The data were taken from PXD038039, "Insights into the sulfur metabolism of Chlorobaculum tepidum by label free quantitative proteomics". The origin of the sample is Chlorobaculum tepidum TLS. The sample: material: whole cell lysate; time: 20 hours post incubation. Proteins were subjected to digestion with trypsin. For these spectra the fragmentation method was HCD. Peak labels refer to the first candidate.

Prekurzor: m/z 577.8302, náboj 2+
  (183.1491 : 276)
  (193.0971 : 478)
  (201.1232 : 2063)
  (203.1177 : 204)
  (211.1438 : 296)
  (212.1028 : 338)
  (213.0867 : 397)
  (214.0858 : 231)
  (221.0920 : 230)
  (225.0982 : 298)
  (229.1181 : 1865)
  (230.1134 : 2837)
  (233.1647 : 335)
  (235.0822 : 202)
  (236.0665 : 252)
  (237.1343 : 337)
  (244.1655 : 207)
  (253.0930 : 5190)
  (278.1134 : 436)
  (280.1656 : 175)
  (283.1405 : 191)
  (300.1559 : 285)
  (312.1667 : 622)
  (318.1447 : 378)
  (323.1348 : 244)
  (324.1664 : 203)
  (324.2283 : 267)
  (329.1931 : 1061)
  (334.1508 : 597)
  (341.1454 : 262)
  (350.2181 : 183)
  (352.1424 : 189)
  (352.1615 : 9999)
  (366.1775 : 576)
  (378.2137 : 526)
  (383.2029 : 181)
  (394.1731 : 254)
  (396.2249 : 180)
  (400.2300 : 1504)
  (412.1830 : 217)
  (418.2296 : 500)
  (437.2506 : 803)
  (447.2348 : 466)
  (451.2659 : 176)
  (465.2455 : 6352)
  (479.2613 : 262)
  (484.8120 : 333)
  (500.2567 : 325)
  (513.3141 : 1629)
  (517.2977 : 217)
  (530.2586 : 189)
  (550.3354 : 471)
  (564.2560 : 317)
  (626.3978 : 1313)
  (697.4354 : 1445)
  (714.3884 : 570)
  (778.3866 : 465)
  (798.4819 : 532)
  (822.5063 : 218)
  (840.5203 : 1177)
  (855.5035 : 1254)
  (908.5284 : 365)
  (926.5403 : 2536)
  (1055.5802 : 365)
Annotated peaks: 329.1931 = y3 +PGR, 400.2300 = y4 +A, 513.3141 = y5 +I, 626.3978 = y6 +L, 697.4354 = y7 +A, 798.4819 = y8 +T, 855.5035 = y9 +G, 926.5403 = y10 +A, 1055.5802 = y11 +E, 229.1181 = b2 +VE, 300.1559 = b3 +A, 312.1667 = y3-NH3, 383.2029 = y4-NH3, 908.5284 = y10-H2O, 201.1232 = a2, 212.1028 = internal-AGT-H2O, 230.1134 = internal-AGT
Top candidate: VEAGTALIAPGR
Probability: 99%
Runners-up: -
Modifications: none | Monoisotopic mass: 1153.6455 Da | Precursor mass error: +0.3 ppm | Intensity explained: 36% | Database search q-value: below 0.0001 | Protein: Uncharacterized protein (CT0086, Q8KG82) | Protein positions: 87-98 | Taxon: Chlorobaculum tepidum | Neutral mass: 1153.646 Da | Residues the ladder does not order: P10-R12